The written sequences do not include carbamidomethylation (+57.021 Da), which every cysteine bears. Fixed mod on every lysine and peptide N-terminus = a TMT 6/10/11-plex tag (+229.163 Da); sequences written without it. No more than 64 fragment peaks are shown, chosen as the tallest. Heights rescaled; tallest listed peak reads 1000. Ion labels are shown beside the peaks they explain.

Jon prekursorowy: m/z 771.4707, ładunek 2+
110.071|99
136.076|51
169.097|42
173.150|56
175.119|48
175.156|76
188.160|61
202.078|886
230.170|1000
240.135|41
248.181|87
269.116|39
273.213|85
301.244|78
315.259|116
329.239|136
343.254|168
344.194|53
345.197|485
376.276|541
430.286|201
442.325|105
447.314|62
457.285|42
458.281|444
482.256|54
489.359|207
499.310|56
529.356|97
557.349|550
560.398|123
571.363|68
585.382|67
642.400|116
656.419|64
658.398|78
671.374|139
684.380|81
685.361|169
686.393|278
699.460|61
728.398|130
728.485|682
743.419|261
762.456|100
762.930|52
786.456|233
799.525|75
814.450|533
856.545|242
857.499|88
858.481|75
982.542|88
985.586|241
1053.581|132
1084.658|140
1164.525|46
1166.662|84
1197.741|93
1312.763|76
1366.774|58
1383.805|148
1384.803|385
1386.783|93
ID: no reliable match

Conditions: Material from Chryseobacterium sp. P567 was analysed. Sample conditions: strain: WX1; material: cells; time: 24 h; medium: doxycycline degradation medium. Proteins were cut into peptides with trypsin. Data were collected with HCD fragmentation on Orbitrap Exploris 480.